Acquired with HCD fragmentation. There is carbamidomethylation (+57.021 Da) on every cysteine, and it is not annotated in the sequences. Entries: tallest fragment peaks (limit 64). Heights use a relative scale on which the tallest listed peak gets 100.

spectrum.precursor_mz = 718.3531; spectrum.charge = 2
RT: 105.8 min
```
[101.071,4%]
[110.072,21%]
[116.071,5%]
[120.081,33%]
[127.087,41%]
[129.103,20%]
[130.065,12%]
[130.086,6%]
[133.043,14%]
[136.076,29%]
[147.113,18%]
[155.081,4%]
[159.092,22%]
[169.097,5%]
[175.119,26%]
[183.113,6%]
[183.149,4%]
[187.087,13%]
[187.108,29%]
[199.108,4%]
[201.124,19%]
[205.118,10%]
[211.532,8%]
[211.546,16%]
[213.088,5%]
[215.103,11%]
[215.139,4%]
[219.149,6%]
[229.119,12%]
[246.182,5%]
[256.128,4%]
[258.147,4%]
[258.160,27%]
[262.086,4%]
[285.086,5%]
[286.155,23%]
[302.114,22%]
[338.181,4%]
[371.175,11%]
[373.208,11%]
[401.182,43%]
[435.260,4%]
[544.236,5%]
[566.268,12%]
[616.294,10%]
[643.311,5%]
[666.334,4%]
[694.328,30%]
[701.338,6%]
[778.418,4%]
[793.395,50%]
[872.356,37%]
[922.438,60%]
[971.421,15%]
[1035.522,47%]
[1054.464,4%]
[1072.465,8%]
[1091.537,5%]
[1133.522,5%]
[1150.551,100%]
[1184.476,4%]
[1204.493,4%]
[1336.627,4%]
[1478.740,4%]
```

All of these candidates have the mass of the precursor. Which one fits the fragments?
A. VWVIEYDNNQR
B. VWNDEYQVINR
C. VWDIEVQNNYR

Choice C, VWDIEVQNNYR.

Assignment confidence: confident
Annotated peaks:
mz,ion
101.071,Q immonium
136.076,Y immonium
159.092,W immonium
175.119,y1
201.124,internal-DI-28
229.119,internal-DI
258.160,a2
286.155,b2
302.114,internal-WD
338.181,y2
401.182,b3
544.236,internal-WDIE
566.268,y4
643.311,b5
694.328,y5
793.395,y6
922.438,y7
1035.522,y8
1133.522,y9-17
1150.551,y9
1336.627,y10